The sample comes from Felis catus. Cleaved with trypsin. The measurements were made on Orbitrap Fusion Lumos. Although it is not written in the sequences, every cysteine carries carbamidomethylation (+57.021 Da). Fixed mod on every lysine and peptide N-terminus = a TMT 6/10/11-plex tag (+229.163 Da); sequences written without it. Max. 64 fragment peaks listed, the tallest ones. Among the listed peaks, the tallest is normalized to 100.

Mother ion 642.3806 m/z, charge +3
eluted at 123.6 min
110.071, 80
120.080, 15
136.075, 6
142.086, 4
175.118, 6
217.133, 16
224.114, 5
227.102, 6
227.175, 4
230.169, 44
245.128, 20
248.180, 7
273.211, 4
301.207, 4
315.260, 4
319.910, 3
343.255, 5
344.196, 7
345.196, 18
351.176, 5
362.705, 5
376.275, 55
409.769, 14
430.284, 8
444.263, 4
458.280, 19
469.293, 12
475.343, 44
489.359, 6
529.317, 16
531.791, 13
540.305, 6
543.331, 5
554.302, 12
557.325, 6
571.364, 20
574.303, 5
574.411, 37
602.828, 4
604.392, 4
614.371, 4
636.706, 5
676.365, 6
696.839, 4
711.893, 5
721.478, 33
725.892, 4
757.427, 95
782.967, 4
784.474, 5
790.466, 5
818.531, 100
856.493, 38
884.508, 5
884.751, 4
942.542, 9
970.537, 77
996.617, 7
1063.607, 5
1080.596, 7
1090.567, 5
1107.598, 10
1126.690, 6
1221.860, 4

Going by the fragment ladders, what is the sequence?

A precursor at m/z 642.3806 with charge 3+ means a neutral mass of 1924.120 Da.

Start at 19.018 (water plus a proton) and follow the y series from the C-terminus:
y1 376.275: +357.257 = K(+229.16)
y2 475.343: +99.068 = V
y3 574.411: +99.068 = V
y4 721.478: +147.067 = F
y5 818.531: +97.053 = P
Interval from the last y ion to the full peptide (MH+): 1106.60 = a gap, left open

b series, reading in from the N-terminus, initial value a proton (1.007):
b1 345.196: +344.189 = D with the terminal +229.16
b2 458.280: +113.084 = L/I
b3 571.364: +113.084 = L/I
b 757.427: +186.063 = tentatively W, or A + D, or E + G, order unknown
b 856.493: +99.066 = V
b 970.537: +114.044 = N
b 1107.598: +137.061 = H

What the steps support is DLL(186.063 Da)VNHPFVVK; they leave the rest open. L stands for leucine or isoleucine, which have the same mass.

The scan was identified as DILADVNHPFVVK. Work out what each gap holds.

AD accounts for the 186.063 gap (calc. 186.064).
Whole peptide: calculated 1924.119 Da, measured 1924.120.

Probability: 99%
Peak assignments: 376.275 = y1, 475.343 = y2, 574.411 = y3, 721.478 = y4, 818.531 = y5, 409.769 = y5^2+, 345.196 = b1, 458.280 = b2, 571.364 = b3, 757.427 = b5, 856.493 = b6, 970.537 = b7, 1107.598 = b8, 554.302 = b8^2+, 602.828 = b9^2+, 676.365 = b10^2+, 725.892 = b11^2+, 1090.567 = b8-17, 430.284 = a2, 942.542 = a7, 636.706 = parent-17^3+, 217.133 = int. PF-28, 227.175 = int. IL, 245.128 = int. PF, 344.196 = int. PFV, 351.176 = int. VNH, 110.071 = H immonium, 120.080 = F immonium, 230.169 = tag ion